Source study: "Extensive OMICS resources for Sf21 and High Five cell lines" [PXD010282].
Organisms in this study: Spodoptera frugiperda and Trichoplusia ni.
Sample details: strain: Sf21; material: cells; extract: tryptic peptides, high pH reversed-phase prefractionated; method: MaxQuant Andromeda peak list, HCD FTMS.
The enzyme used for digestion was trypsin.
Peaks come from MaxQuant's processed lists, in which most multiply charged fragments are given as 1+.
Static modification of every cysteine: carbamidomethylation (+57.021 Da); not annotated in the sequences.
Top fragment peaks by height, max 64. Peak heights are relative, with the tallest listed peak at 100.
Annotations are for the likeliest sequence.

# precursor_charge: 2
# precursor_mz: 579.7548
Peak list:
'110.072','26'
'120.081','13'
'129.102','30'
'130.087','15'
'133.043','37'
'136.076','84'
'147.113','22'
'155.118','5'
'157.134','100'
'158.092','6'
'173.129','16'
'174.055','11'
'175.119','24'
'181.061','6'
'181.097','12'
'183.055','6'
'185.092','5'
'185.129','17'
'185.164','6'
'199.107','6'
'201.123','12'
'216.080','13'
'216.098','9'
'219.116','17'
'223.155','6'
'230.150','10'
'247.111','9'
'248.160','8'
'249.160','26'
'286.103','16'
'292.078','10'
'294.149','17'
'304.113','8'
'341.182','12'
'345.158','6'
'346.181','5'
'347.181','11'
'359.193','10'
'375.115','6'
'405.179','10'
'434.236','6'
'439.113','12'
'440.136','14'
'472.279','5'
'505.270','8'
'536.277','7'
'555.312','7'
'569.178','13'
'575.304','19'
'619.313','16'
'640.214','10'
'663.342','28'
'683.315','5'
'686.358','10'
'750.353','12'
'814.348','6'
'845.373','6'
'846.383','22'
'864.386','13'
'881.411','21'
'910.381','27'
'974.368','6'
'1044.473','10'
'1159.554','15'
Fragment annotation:
147.113: y1
294.149: y2
536.277: y4
683.315: y5
814.348: y6
974.368: y7
185.129: b2
345.158: b3
129.102: y1-18
130.087: y1-17
230.150: y2-64
359.193: y3-64
405.179: y3-18
472.279: y4-64
619.313: y5-64
750.353: y6-64
910.381: y7-64
157.134: a2
439.113: internal-CMM(ox)
133.043: imm(C(cam))
Interpretation: AICMM(ox)IEM(ox)K (95%) / AICM(ox)MIEM(ox)K (5%)
These differ only in where the modification sits.
Mods: oxidation on M5 and oxidation on M8
Theoretical neutral mass: 1157.4953 Da
Mass error: -0.2 ppm
Matched intensity: 38%
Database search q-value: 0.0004